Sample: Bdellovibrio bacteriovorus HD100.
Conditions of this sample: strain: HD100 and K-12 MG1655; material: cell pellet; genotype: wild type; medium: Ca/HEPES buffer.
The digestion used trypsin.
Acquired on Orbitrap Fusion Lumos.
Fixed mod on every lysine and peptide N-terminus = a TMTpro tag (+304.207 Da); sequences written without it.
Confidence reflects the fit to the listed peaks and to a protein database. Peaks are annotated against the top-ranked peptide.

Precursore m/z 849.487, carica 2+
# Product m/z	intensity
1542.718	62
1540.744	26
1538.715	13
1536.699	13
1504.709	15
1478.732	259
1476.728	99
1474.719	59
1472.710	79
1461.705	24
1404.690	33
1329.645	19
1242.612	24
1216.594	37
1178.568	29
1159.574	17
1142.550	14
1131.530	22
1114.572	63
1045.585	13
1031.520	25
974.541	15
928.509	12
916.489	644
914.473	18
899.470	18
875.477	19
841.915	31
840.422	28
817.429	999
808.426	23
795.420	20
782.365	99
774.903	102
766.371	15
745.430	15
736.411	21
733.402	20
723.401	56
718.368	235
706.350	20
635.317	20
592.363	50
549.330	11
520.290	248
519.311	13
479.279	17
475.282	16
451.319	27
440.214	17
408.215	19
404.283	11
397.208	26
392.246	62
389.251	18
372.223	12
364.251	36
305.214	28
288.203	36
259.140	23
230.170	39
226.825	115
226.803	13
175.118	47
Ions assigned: 451.319 [y1], 404.283 [b1], 519.311 [b2], 733.402 [b4], 875.477 [b6], 974.541 [b7], 1045.585 [b8], 305.214 [tag ion]
Assignment: VDVDAAVAMAK [0.90]
PTMs: only the fixed ones
Molecular formula: C62[13C]14H130N14[15N]4O22S
Theoretical neutral mass: 1696.9679 Da
Cleavages seen: 7 of 10
Stretches of unproven order: V3-D4, M9-A10
Likely also present: SM(ox)QDPIADMLTR, 2+, precursor 849.43. Ions: 175.118 [y1], 389.251 [y3], 520.290 [y4], 635.317 [y5], 706.350 [y6], 782.365 [b4], 916.489 [y8], 1031.520 [y9], 1159.574 [y10], 1178.568 [b8]